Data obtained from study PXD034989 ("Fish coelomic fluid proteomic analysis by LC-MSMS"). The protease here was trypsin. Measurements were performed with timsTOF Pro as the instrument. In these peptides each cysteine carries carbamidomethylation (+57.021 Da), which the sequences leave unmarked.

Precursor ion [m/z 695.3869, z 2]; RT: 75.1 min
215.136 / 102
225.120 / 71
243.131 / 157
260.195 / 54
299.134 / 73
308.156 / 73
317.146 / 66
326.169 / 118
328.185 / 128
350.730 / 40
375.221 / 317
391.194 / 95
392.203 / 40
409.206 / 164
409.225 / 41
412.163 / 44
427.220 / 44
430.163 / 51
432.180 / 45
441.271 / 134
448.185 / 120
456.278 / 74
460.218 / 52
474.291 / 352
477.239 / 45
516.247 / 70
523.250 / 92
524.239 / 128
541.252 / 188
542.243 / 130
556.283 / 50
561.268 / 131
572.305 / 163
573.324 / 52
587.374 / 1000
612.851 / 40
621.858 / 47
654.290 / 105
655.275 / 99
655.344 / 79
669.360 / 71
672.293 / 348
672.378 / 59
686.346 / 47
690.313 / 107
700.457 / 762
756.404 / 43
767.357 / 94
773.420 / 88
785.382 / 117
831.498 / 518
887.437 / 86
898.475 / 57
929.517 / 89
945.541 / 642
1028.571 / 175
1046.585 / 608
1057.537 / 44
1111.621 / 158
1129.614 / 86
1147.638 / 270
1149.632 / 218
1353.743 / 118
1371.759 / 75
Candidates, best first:
- ELTTNMIIVDLK (50%)
- ELTTNMILVDLK (50%)
Peak labels, taking the likeliest candidate:
- a2, 215.14
- b2-H2O, 225.12
- b2, 243.13
- y2, 260.20
- internal TTN-H2O, 299.13
- internal TTN, 317.15
- b3-H2O, 326.17
- internal IVD, 328.19
- y6^2, 350.73
- y3, 375.22
- b4-H2O, 427.22
- internal IIVD, 441.27
- internal TTNM, 448.19
- y4-H2O, 456.28
- internal TNMI, 460.22
- y4, 474.29
- b5-H2O, 541.25
- b5-NH3, 542.24
- y5, 587.37
- y11-H2O^2, 621.86
- b6-H2O, 672.29
- b6, 690.31
- y6, 700.46
- b7-H2O, 785.38
- y7, 831.50
- b8-H2O, 898.48
- y8, 945.54
- y9-H2O, 1028.57
- y9, 1046.59
- y10-H2O, 1129.61
- y10, 1147.64